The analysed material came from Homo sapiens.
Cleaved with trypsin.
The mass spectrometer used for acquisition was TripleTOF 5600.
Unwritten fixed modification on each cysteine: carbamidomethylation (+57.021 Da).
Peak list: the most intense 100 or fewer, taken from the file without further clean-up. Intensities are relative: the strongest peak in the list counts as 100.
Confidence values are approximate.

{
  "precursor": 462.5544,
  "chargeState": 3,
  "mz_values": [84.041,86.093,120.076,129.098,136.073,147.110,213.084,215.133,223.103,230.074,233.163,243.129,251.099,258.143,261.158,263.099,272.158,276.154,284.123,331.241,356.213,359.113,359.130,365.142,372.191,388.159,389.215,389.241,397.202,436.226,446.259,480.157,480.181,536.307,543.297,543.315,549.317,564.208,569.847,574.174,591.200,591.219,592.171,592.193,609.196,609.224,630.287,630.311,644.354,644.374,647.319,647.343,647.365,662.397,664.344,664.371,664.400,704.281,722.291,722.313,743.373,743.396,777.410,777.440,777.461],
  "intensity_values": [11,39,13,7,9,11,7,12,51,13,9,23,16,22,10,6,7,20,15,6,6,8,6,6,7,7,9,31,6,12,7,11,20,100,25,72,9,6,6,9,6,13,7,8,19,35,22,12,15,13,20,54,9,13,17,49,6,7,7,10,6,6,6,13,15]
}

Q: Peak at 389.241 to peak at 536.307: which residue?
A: That is a gap of 147.066, so it matches phenylalanine (F) (residue mass 147.068).

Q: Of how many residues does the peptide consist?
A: 11 residues in total.

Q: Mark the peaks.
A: 147.110 is y1 +K | 276.154 is y2 +E | 389.241 is y3 +L | 536.307 is y4 +F | 664.371 is y5 +Q | 777.461 is y6 +L | 251.099 is b2 +SY | 365.142 is b3 +N | 480.181 is b4 +D | 609.224 is b5 +E | 722.291 is b6 +L | 258.143 is y2-H2O | 647.343 is y5-NH3 | 591.200 is b5-H2O | 592.193 is b5-NH3 | 704.281 is b6-H2O | 389.215 is int LQF | 136.073 is immonium Y

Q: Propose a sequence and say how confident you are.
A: SYNDELQFLEK
Estimated confidence: 99%
Other possibilities: none

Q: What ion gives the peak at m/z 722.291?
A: Identity of m/z 722.291: b6 - the first 6 residues (SYNDEL), charge 1+.

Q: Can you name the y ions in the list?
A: y1, y2, y3, y4, y5 and y6.

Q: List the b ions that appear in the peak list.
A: b2, b3, b4, b5 and b6.